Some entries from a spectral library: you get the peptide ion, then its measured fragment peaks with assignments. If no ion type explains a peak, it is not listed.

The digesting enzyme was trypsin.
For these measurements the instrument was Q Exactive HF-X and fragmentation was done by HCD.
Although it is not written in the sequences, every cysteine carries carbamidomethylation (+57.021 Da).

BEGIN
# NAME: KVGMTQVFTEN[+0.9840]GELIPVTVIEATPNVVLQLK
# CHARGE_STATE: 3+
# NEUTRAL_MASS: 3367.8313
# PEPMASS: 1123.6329
129.104 213 "y1-H2O"
147.115 60 "y1"
169.136 246 "internal PV-CO"
197.131 267 "internal PV"
201.126 88 "internal VT"
243.137 84 "internal EL"
260.200 120 "y2"
280.169 693 "internal PVT-H2O"
298.180 413 "internal PVT"
302.102 88 "internal EN[+0.9840]G"
311.176 81 "internal PNV"
370.251 57 "y3-H2O"
371.232 50 "y3-NH3"
388.261 136 "y3"
397.250 384 "internal PVTV"
410.244 60 "internal PNVV"
501.346 236 "y4"
510.336 231 "internal PVTVI"
600.416 134 "y5"
639.384 193 "internal PVTVIE"
651.389 67 "internal PNVVLQ"
702.840 52 "b13-H2O^2"
711.840 205 "b13^2"
744.417 215 "b7"
759.374 77 "b14-H2O^2"
768.384 159 "b14^2"
815.920 51 "b15-H2O^2"
816.420 57 "b15-NH3^2"
824.928 99 "b15^2"
825.430 115 "b15^2+i"
852.026 69 "y16-H2O^2"
852.524 99 "y16-H2O^2+i"
861.027 114 "y16^2"
891.487 142 "b8"
910.584 1000 "y8"
992.535 69 "b9"
1011.633 587 "y9"
1014.540 64 "b19-NH3^2"
1082.670 504 "y10"
1121.583 157 "b10"
1193.704 67 "y11-H2O"
1211.715 538 "y11"
1236.613 73 "b11"
1324.801 458 "y12"
1422.670 100 "b13"
1423.863 73 "y13"
1524.918 101 "y14"
1535.761 146 "b14"
1648.846 570 "b15"
1721.047 226 "y16"
END
Match confidence: 0.98

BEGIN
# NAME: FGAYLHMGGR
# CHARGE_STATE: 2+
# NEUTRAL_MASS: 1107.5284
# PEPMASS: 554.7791
104.055 153 "M immonium"
110.073 168 "H immonium"
120.083 591 "F immonium"
136.078 349 "Y immonium"
175.122 220 "y1"
177.105 89 "a2"
205.100 518 "b2"
251.153 50 "internal LH"
269.110 50 "internal HM"
276.138 488 "b3"
279.142 237 "y5^2"
289.166 254 "y3"
292.133 128 "internal GAY"
335.681 133 "y6^2"
411.208 195 "a4"
417.214 214 "y7^2"
420.208 462 "y4"
439.204 83 "b4"
452.732 170 "y8^2"
481.245 357 "y9^2"
557.268 1000 "y5"
670.354 542 "y6"
689.346 68 "b6"
833.420 286 "y7"
904.458 120 "y8"
961.486 201 "y9"
END
Match confidence: 0.99